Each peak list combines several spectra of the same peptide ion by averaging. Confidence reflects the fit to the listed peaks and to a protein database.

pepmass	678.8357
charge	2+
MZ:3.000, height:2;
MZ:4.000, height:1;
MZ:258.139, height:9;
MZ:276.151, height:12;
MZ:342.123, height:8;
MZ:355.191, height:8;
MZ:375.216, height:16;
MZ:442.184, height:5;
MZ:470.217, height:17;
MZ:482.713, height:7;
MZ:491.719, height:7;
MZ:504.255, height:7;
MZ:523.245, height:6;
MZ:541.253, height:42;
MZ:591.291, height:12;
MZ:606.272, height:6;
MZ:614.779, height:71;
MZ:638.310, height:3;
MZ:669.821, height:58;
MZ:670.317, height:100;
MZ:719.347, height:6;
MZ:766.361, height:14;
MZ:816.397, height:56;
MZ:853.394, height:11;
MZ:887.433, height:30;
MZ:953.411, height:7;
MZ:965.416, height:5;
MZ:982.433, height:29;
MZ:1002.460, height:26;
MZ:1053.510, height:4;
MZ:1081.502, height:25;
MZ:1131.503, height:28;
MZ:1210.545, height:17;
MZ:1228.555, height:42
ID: KPEDAPQSEVEK
Confidence: 0.99
Modifications: none
Formula: C57H93N15O23
Intensity explained: 99%
Stretches of unproven order: none
Peak identities:
y2-H2O	258.139
y2	276.151
internal PED	342.123
b3	355.191
y3	375.216
internal PQSE	442.184
b4	470.217
b9-H2O^2	482.713
b9^2	491.719
y4	504.255
b5-H2O	523.245
b5	541.253
y5	591.291
y11-NH3^2	606.272
y11^2	614.779
b6	638.310
prec-H2O^2	669.821
prec-NH3^2	670.317
y6	719.347
b7	766.361
y7	816.397
b8	853.394
y8	887.433
b9-NH3	965.416
b9	982.433
y9	1002.460
a10	1053.510
b10	1081.502
y10	1131.503
b11	1210.545
y11	1228.555

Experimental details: The sample comes from Zea mays. Peptide fragmentation: CID.